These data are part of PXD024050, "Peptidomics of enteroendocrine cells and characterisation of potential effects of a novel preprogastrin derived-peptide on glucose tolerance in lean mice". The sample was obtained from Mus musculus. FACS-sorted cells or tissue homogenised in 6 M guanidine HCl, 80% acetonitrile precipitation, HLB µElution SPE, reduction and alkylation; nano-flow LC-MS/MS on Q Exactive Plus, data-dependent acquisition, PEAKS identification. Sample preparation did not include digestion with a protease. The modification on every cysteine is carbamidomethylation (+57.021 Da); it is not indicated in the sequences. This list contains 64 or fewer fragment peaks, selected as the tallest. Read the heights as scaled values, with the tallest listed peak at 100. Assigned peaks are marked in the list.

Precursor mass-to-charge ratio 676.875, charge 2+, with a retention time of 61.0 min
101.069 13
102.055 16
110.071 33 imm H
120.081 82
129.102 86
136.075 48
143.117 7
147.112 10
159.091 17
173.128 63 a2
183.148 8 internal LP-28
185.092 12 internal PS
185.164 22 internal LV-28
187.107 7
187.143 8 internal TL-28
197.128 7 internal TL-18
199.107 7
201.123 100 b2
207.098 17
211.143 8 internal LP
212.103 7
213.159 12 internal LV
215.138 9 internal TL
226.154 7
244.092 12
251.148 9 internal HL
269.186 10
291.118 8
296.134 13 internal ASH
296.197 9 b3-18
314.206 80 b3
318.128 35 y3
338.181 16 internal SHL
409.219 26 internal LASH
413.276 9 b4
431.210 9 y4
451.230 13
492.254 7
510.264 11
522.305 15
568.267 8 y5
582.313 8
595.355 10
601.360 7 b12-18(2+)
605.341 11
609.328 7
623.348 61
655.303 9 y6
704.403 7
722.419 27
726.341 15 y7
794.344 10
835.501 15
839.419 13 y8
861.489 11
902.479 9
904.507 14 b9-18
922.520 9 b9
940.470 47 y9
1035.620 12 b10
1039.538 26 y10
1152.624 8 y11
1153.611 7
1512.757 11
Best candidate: SLLVTLASHLPSD - 0.99
Formula: C60H101N15O20
Calculated monoisotopic mass: 1351.7347 Da
Bond coverage: 9 of 12
Source protein: Hemoglobin subunit alpha (HBA, P01966)
Neutral mass: 1351.735 Da
Stretches of unproven order: S1-L2, P11-D13